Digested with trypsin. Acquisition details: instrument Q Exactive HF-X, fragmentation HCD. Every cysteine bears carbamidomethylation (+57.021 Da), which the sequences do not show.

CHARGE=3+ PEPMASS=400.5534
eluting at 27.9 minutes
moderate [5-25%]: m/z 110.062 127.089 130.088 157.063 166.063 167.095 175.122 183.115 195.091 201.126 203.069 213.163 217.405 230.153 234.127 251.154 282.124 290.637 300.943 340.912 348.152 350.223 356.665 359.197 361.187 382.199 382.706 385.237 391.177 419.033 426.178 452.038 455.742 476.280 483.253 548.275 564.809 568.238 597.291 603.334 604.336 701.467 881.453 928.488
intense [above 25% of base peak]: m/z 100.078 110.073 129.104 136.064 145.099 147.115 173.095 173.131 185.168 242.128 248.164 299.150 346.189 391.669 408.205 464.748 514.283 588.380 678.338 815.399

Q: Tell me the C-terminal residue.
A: K (lysine).

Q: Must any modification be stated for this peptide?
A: No, none to report.

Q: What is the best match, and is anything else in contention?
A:
* ATVLHSDVETK (prob. 0.99)

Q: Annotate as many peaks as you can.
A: imm. H 110.073, y1-H2O+ 129.104, y1-NH3+ 130.088, a2+ 145.099, y1+ 147.115, b2+ 173.095, TV-CO internal 173.131, TV-H2O internal 183.115, VL-CO internal 185.168, TV internal 201.126, SD internal 203.069, VL internal 213.163, y2-H2O+ 230.153, y2+ 248.164, LH internal 251.154, VLH internal 350.223, y3-H2O+ 359.197, y7++ 408.205, y8-H2O++ 455.742, y8++ 464.748, y4+ 476.280, y9++ 514.283, y10++ 564.809, y6+ 678.338, y7+ 815.399, y8+ 928.488

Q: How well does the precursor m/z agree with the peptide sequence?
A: Calculated m/z: 400.5471; error: +15.8 ppm.

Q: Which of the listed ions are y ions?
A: y1, y2, y4, y6, y7, y8, y9 and y10.

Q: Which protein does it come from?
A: DegV family protein (CNY62_07040, A0A1D2KJE1, Brochothrix thermosphacta), residues 228 to 238; number of other genes with the same peptide: 1.